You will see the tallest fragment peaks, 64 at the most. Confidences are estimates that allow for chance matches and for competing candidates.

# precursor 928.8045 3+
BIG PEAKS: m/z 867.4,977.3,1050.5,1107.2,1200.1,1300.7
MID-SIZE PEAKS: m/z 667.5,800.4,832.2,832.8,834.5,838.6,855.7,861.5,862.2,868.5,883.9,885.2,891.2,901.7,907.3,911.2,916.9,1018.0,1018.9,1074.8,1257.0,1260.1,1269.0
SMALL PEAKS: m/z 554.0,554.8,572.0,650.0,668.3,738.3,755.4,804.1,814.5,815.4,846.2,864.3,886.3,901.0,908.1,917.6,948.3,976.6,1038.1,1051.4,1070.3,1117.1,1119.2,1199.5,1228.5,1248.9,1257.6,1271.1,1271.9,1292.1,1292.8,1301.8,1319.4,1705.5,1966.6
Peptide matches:
  LASNWLM[+15.9949]GEVSAYLNSEKVELADTK - 99%
PTMs: oxidation on M7
Error: +8.2 ppm
Bond coverage: 6 of 24
Protein match: Aspartyl/glutamyl-tRNA(Asn/Gln) amidotransferase subunit B (gatB, A0A2T5IMB8)
Location: 340-364
Organism: Trichococcus patagoniensis
Order taken from the database: L1-A2, S3-N4, G8-E9, V10-K25
Annotated peaks: 832.8 -> b7, 883.9 -> y16++, 977.3 -> y18++, 1050.5 -> y19++, 1107.2 -> y20++, 1200.1 -> y21++, 1300.7 -> y23++

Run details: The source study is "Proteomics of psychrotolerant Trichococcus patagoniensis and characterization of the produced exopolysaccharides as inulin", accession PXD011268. Sampled organism(s): Trichococcus patagoniensis. Experimental condition: strain: DSM 18806T; material: cells; treatment: growth at 0 °C; extract: French press lysate, in-gel tryptic digest; fraction: gel slice c. Proteolytic enzyme: trypsin. Which instrument and fragmentation? LTQ Orbitrap and CID. The fragment scans are low resolution (about ±0.5 m/z).